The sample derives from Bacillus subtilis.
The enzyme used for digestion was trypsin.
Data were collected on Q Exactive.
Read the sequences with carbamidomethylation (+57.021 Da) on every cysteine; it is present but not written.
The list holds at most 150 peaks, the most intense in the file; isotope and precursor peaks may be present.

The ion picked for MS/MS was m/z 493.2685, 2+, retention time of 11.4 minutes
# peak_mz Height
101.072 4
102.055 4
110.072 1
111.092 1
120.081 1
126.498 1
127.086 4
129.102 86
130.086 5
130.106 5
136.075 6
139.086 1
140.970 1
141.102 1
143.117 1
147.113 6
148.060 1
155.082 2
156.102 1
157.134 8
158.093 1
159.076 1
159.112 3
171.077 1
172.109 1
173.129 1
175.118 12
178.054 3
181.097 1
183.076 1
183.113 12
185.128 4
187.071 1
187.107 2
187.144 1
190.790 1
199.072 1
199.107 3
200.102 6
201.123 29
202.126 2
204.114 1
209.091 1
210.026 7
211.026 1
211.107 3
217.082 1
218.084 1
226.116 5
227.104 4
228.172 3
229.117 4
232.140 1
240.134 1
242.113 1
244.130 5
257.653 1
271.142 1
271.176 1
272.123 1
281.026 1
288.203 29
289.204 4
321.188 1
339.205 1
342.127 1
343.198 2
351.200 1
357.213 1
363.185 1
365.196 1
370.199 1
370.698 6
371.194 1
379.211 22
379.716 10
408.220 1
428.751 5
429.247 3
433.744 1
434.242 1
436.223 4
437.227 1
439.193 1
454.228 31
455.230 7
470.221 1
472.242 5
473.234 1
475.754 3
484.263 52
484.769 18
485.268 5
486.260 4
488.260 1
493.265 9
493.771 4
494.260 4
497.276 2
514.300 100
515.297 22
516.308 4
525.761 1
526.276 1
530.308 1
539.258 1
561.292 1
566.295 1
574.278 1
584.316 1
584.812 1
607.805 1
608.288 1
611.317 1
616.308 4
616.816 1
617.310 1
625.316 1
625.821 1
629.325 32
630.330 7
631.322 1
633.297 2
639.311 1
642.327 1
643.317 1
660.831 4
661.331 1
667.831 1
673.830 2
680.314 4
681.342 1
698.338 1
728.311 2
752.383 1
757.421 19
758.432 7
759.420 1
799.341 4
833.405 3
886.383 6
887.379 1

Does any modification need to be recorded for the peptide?
Yep: deamidation on Q6.

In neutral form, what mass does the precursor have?
984.522 Da, where the mass equals 2 times (m/z − 1.00728).

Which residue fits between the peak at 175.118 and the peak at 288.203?
The gap amounts to 113.085; the matching residue is leucine or isoleucine (L/I) at residue mass 113.084.

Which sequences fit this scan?
* EVKDPQ[Deamidated]LR [confident, 98%]

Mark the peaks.
102.055 a1, 158.093 y1-NH3, 175.118 y1, 199.107 PQ[Deamidated]-CO internal, 201.123 a2, 202.126 a2 isotope, 211.107 b2-H2O, 227.104 PQ[Deamidated] internal, 228.172 VK internal, 229.117 b2, 244.130 KD internal, 257.653 y4++, 271.176 y2-NH3, 288.203 y2, 289.204 y2 isotope, 339.205 b3-H2O, 342.127 DPQ[Deamidated] internal, 343.198 VKD internal, 357.213 b3, 370.698 y6-NH3++, 379.211 y6++, 379.716 y6++ isotope, 428.751 y7++, 454.228 b4-H2O, 455.230 b4-H2O isotope, 470.221 KDPQ[Deamidated] internal, 472.242 b4, 484.263 parent-H2O++, 484.769 parent-H2O++ isotope, 485.268 parent-H2O++ 2nd isotope, 497.276 y4-NH3, 514.300 y4, 611.317 y5-H2O, 629.325 y5, 630.330 y5 isotope, 698.338 b6, 757.421 y6

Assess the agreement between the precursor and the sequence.
Error -1.6 ppm vs. calculated m/z 493.2693.